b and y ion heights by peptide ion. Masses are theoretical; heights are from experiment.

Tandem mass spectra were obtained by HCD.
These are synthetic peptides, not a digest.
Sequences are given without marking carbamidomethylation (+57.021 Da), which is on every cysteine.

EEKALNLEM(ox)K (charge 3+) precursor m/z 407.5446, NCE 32
147.113 44 y1
268.641 11 y4++
294.148 100 y2
423.191 56 y3
458.225 14 b4
464.243 6 b8++
481.771 3 y8++
536.275 50 y4
571.309 8 b5
650.318 39 y5
685.352 3 b6
763.402 6 y6

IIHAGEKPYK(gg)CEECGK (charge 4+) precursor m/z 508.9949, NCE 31
147.113 5 y1
204.134 8 y2
227.175 8 b2
364.165 16 y3
364.234 12 b3
375.219 2 b7++
391.644 2 y6++
417.900 1 b10+++
428.850 3 y9+++
435.271 3 b4
492.293 2 b5
493.208 13 y4
512.713 3 y7++
557.248 4 y13+++
594.245 2 y8++
602.935 100 y14+++
621.336 8 b6
622.250 9 y5
640.629 27 y15+++
642.771 21 y9++
706.818 4 y10++
749.430 2 b7
771.340 3 y11++
782.281 11 y6
799.851 10 y12++
835.369 21 y13++
1024.419 2 y7
1284.535 2 y9

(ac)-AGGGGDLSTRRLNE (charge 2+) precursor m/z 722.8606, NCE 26
148.060 2 y1
171.076 2 b2
228.098 6 b3
262.103 5 y2
285.119 4 b4
457.168 4 b6
494.780 100 y8++
531.289 5 y4
535.771 5 b11++
552.294 4 y9++
570.252 3 b7
592.313 4 b12++
649.334 19 b13++
666.337 3 y13++

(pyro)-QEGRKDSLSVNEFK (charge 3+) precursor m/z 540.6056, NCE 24
147.113 22 y1
241.082 3 b2
294.181 77 y2
349.167 41 b6++
392.683 14 b7++
423.224 3 y3
449.225 33 b8++
454.204 7 b4
492.741 4 b9++
519.759 3 y9++
537.267 23 y4
542.275 12 b10++
582.299 9 b5
599.297 8 b11++
636.335 20 y5
663.818 100 b12++
697.326 8 b6
723.367 87 y6
737.352 17 b13++
784.358 5 b7
836.451 8 y7
897.442 5 b8
923.483 12 y8

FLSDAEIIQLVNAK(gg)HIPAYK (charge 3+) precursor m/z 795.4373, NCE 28
147.113 5 y1
261.160 33 b2
348.192 6 b3
381.213 3 y3
463.219 4 b4
478.266 28 y4
534.256 2 b5
591.350 4 y5
627.851 4 y10++
663.298 3 b6
684.393 4 y11++
728.409 6 y6
748.423 5 y12++
804.965 16 y13++
861.507 11 y14++
926.028 15 y15++
961.547 11 y16++
1019.060 17 y17++
1041.584 3 y8
1062.576 100 y18++
1119.118 7 y19++
1119.599 12 b19++
1155.627 9 y9
1495.838 3 y12